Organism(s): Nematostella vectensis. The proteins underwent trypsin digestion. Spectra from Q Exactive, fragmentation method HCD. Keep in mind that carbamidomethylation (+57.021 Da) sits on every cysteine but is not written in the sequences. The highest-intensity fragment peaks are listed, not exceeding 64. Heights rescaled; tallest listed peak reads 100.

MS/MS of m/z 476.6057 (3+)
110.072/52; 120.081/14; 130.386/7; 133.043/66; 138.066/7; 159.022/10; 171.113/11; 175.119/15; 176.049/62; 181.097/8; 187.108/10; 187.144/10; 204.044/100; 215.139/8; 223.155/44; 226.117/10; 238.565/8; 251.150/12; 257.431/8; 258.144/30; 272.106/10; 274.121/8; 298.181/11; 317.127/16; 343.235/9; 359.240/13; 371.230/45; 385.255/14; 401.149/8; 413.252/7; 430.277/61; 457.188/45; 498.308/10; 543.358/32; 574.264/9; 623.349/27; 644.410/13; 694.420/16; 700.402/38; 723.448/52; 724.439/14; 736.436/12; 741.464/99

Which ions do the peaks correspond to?
y1 +R = 175.119, y3 +AL = 359.240, y4 +A = 430.277, y5 +L = 543.358, y6 +T = 644.410, y7 +P = 741.464, y7^2+ = 371.230, b1 +(carb)-C = 204.044, b2 +I = 317.127, b5 +TGV = 574.264, y4-NH3 = 413.252, y7-H2O = 723.448, y7-NH3 = 724.439, b4-H2O = 457.188, a1 = 176.049, int. IT-CO = 187.144, int. IT = 215.139, int. TGV = 258.144, immonium C(cam) = 133.043

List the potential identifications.
(carb)-CITGVLPTLAALR (probable, 90%)

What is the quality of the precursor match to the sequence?
The calculated value is m/z 476.6061, and the resulting error is -0.9 ppm.

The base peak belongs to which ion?
The peak at m/z 204.044 is b1: the first residue (C), charge 1+.

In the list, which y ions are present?
y1, y3, y4, y5, y6 and y7.